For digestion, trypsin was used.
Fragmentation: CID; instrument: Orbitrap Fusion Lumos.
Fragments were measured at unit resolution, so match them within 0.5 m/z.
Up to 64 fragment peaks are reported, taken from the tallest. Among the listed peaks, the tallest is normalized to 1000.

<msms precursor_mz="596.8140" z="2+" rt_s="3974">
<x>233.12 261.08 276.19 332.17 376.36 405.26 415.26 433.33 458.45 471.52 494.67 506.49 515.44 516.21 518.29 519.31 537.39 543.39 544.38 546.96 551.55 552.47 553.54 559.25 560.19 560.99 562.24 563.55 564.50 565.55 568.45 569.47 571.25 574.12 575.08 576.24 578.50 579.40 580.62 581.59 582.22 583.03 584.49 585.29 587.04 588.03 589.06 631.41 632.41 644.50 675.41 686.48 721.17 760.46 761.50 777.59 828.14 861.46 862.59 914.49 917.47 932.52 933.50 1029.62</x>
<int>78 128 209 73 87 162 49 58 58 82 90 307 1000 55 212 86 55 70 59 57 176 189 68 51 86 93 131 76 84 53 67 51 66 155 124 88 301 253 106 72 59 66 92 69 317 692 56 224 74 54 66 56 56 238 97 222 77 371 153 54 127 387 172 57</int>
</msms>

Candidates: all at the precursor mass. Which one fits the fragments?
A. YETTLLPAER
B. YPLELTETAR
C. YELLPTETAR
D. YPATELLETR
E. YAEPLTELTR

D; YPATELLETR.

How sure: high, 99%
Peak identities:
233.12,a2
261.08,b2
276.19,y2
332.17,b3
405.26,y3
415.26,b4-H2O
433.33,b4
506.49,y9-H2O++
515.44,y9++
518.29,y4
519.31,y4 13C
562.24,b5
588.03,p-H2O++
631.41,y5
632.41,y5 13C
675.41,b6
760.46,y6
761.50,y6 13C
861.46,y7
862.59,y7 13C
914.49,y8-H2O
917.47,b8
932.52,y8
933.50,y8 13C
1029.62,y9